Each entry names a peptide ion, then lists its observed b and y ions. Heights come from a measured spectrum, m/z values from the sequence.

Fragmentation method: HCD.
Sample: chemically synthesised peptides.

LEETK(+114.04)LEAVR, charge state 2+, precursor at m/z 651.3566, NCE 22
175.12;87 y1
243.13;79 b2
274.19;22 y2
345.22;42 y3
372.18;35 b3
465.77;23 y7^2+
473.22;13 b4
474.27;45 y4
530.29;100 y8^2+
587.35;63 y5
594.81;57 y9^2+
715.36;36 b5
828.45;25 b6
829.49;34 y6
930.54;79 y7
957.49;25 b7
1059.58;79 y8
1127.59;68 b9

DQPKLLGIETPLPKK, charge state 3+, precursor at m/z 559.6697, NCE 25
147.11;6 y1
244.09;58 b2
291.70;25 y5^2+
342.23;22 y6^2+
372.26;25 y3
376.72;3 b7^2+
406.75;56 y7^2+
433.26;6 b8^2+
463.29;3 y8^2+
485.34;3 y4
491.80;6 y9^2+
497.78;17 b9^2+
548.31;19 b10^2+
582.40;75 y5
683.45;31 y6
695.41;6 b6
701.90;3 b13^2+
717.46;100 y13^2+
752.43;25 b7
765.95;6 b14^2+
812.49;36 y7
865.51;8 b8
982.59;3 y9
994.56;11 b9

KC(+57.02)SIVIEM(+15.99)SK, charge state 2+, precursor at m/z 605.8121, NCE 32
147.11;25 y1
234.14;43 y2
289.13;58 b2
376.16;10 b3
381.18;45 y3
415.73;3 b7^2+
489.25;20 b4
510.22;53 y4
532.76;3 b9^2+
541.76;5 y9^2+
588.32;30 b5
623.31;65 y5
701.40;20 b6
722.38;70 y6
830.44;20 b7
835.46;23 y7
922.49;100 y8
977.48;3 b8
1064.51;8 b9
1082.52;85 y9

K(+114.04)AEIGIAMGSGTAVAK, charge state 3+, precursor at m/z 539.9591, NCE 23
147.11;5 y1
218.15;4 y2
314.18;1 b2
317.22;1 y3
345.69;3 y8^2+
363.71;7 b6^2+
388.26;1 y4
399.23;26 b7^2+
411.21;25 y9^2+
443.22;2 b3
446.73;13 y10^2+
464.75;8 b8^2+
489.30;3 y5
493.26;8 b9^2+
503.27;2 y11^2+
531.78;2 y12^2+
536.78;3 b10^2+
546.32;19 y6
556.31;3 b4
565.29;2 b11^2+
613.33;26 b5
633.36;22 y7
651.33;3 b13^2+
688.37;2 y15^2+
690.38;100 y8
726.41;47 b6
797.45;77 b7
821.42;30 y9
892.46;11 y10
928.49;3 b8

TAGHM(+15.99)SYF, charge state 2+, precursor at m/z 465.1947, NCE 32
166.09;100 y1
173.09;22 b2
301.12;9 b6^2+
329.15;7 y2
367.17;16 b4
514.21;12 b5
601.24;34 b6
757.30;8 y6
764.30;14 b7

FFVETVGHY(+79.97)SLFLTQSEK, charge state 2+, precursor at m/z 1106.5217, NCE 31
147.11;37 y1
276.16;19 y2
295.14;100 b2
363.19;80 y3
394.21;32 b3
491.25;20 y4
592.29;68 y5
705.38;77 y6
745.34;39 y12^2+
845.40;77 y14^2+
852.45;61 y7
959.45;36 y16^2+
1052.56;32 y9
1295.59;22 y10
1432.65;25 y11
1489.67;91 y12
1507.67;73 b12
1620.75;32 b13

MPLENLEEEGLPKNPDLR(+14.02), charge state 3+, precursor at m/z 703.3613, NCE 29
189.13;5 y1
229.10;8 b2
302.22;100 y2
342.18;21 b3
378.72;2 y6^2+
427.25;36 y7^2+
471.23;9 b4
483.79;2 y8^2+
512.30;8 y9^2+
514.30;14 y4
576.82;6 y10^2+
585.27;5 b5
628.34;18 y5
641.34;8 y11^2+
698.35;6 b6
705.86;21 y12^2+
756.44;5 y6
762.41;15 y13^2+
797.89;4 b14^2+
819.43;39 y14^2+
827.40;5 b7
853.49;58 y7
883.95;58 y15^2+
903.93;20 b16^2+
940.49;47 y16^2+
956.44;5 b8
966.57;2 y8
989.02;49 y17^2+
1023.59;6 y9
1085.48;2 b9
1142.50;11 b10
1152.64;4 y10
1255.59;6 b11
1281.68;2 y11
1410.72;2 y12

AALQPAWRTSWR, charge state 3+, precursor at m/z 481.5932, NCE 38
143.08;12 b2
175.12;17 y1
256.17;4 b3
353.19;2 y5^2+
361.20;2 y2
446.23;6 y6^2+
448.23;4 y3
481.75;8 y7^2+
530.28;100 y8^2+
549.28;10 y4
594.31;19 y9^2+
650.85;24 y10^2+
686.37;7 y11^2+
1059.55;2 y8

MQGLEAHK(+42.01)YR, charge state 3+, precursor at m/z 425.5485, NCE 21
260.11;11 b2
323.18;4 y4^2+
338.18;2 y2
358.70;8 y5^2+
423.22;4 y6^2+
479.76;3 y7^2+
508.27;100 y8^2+
572.30;26 y9^2+
645.35;4 y4
716.38;3 y5
845.43;3 y6